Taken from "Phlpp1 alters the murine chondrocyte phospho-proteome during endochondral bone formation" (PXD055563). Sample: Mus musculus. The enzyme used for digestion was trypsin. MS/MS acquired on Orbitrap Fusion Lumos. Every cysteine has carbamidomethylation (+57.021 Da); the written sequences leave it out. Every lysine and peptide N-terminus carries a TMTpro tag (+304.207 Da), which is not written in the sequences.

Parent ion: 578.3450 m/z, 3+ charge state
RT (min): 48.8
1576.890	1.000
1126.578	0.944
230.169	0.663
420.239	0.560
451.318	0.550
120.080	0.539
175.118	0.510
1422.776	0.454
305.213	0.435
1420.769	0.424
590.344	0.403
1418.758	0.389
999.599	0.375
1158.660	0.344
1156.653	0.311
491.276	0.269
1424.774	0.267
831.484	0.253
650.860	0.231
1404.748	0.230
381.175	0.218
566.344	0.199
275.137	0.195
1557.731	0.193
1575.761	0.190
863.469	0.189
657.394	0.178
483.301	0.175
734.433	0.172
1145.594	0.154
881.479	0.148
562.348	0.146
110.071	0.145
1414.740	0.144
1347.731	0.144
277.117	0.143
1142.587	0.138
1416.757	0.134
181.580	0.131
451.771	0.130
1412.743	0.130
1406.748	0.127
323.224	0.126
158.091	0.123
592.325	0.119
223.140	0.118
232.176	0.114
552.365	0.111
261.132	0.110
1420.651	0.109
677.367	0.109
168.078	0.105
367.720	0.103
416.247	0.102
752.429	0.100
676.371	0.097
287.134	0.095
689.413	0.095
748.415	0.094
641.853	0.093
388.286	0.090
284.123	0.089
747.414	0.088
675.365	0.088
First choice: DAVVGRPPADK
Confidence: confident
Molecular formula: C64[13C]14H131N17[15N]4O22; Theoretical neutral mass: 1732.0129 Da; Precursor error: +0.2 ppm; Share of listed intensity explained: 27%; Cleavages seen: 8 of 10; Species: Mus musculus
Annotated peaks:
  451.32 y1
  566.34 y2
  734.43 y4
  367.72 y4++
  831.48 y5
  416.25 y5++
  657.39 y10++
  420.24 b1
  491.28 b2
  590.34 b3
  689.41 b4
  451.77 b6++
  641.85 b10++
  562.35 a3
  284.12 int PAD
  381.18 int PPAD
  305.21 cleaved tag